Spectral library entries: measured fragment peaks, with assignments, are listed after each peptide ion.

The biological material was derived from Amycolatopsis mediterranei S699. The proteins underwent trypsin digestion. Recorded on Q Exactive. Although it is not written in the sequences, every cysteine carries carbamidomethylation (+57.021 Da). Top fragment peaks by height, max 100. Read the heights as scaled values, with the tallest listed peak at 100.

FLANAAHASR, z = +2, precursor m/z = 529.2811
74.060 4
84.045 2
84.081 10
86.097 46 imm L/I
101.071 2
102.055 2
110.071 8 imm H
112.087 2 imm R-17
115.087 1
120.081 85 imm F
127.086 1
129.102 18
130.086 2
136.075 2
141.065 1 AS-18 internal
147.113 2
154.085 1
155.081 2
157.133 5 LA-28 internal
158.092 4 y1-17
159.076 2 AS internal
159.112 2
175.119 17 y1
178.053 1
185.129 2 LA internal
186.087 10 AN internal
197.128 4
204.134 2
208.921 6
208.942 2
209.103 2 AH internal
213.160 2
228.133 1
233.164 89 a2
235.626 2
242.151 2
257.124 6 ANA internal
261.159 43 b2
262.156 7
271.144 2 y5^2
271.176 2
272.170 2
299.172 2 LAN internal
306.663 2 y6^2
317.218 2
332.196 5 b3
333.188 13 y3
351.175 1 AAHA internal
355.172 2 y7-17^2
363.684 10 y7^2
369.169 1
370.208 1 LANA internal
387.164 2
390.689 5 y8-17^2
399.203 23 y8^2
401.218 5
429.208 2 b4-17
436.215 2
447.232 2 y9-17^2
455.745 12 y9^2
461.232 1
465.219 4
470.247 26 y4
500.246 2 b5-17
520.271 2 precursor-18^2
520.767 6 precursor-17^2
531.283 1
536.256 2
541.283 35 y5
612.319 24 y6
658.369 2
679.342 1
708.355 1
709.331 4 y7-17
726.363 37 y7
737.334 2
779.380 2 b8-17
780.370 10 y8-17
797.400 100 y8
808.366 5
858.451 2
910.476 5 y9
921.438 1
How sure: confident, 99%